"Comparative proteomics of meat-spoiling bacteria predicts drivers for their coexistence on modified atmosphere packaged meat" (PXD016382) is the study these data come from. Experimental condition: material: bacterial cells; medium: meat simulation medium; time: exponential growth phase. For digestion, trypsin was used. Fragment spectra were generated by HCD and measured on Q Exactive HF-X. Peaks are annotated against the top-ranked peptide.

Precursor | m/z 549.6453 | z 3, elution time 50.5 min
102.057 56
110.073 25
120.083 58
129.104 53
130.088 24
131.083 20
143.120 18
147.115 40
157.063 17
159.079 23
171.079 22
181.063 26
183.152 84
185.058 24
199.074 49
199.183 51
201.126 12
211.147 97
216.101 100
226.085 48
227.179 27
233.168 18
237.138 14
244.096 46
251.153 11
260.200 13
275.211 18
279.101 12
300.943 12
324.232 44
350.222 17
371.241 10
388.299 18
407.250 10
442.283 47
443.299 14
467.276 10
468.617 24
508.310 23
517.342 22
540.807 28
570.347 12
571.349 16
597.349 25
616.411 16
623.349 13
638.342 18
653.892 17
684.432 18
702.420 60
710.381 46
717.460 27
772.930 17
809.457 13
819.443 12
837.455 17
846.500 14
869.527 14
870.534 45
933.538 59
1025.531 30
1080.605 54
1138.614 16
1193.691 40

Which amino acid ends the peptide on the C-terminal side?
K (lysine).

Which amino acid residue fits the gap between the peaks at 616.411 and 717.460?
The distance between the peaks is 101.049, which fits the residue mass of threonine (T), 101.048.

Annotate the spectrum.
216.101 a2, 702.420 y12²⁺, 933.538 y8, 120.083 Imm-F, 102.057 Imm-E, 1080.605 y9, 129.104 y1-H2O, 226.085 b2-H2O, 244.096 b2, 324.232 internal-PLL, 1193.691 y10, 147.115 y1, 540.807 y9²⁺, 717.460 y6, 597.349 y10²⁺, 130.088 y1-NH3, 468.617 y12³⁺, 517.342 y4, 275.211 y2, 388.299 y3, 653.892 y11²⁺, 616.411 y5, 846.500 y7, 467.276 y8²⁺

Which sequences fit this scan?
1. NEPLLFSETVELKK | 99%
Likely also present: TGLVHISEVSDTFIK (3+, m/z 549.31): 159.079 b2, 260.200 y2, 623.349 y5, 710.381 y6, 837.455 b8, 1025.531 y9, 1138.614 y10